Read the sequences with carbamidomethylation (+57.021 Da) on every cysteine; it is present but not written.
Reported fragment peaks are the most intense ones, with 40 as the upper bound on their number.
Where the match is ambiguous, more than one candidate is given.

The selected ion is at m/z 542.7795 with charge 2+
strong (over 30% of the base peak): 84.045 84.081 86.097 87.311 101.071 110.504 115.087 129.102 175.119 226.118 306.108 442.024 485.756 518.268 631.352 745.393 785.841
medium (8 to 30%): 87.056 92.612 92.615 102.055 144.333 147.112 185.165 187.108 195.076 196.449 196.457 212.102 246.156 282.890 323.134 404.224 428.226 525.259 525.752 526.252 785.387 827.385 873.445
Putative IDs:
  NPQNLNASAR (prob. 99%)
Calculated monoisotopic mass: 1083.5421 Da
Error: +2.1 ppm
Intensity explained: 53%
Bonds covered: 8 of 9
Taxon: Sparus aurata
Observed mass: 1083.544 Da
Residues the ladder does not order: A7-S8
What each peak is:
m/z 745.393: y(7)
m/z 518.268: y(5)
m/z 485.756: y(9)++
m/z 84.045: imm Q-NH3
m/z 101.071: imm Q
m/z 86.097: imm L/I
m/z 226.118: PQ internal
m/z 175.119: y(1)
m/z 631.352: y(6)
m/z 404.224: y(4)
m/z 246.156: y(2)
m/z 873.445: y(8)
m/z 323.134: b(3)-NH3
m/z 428.226: y(8)-H2O++
m/z 195.076: b(2)-NH3
m/z 212.102: b(2)
m/z 87.056: a(1)

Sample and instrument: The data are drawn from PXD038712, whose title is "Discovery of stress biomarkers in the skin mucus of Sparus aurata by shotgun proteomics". In terms of species, the sample is from Sparus aurata. Experimental condition: material: skin mucus; treatment: hypoxia. Protein cleavage by trypsin. Tandem mass spectra were obtained on Q Exactive.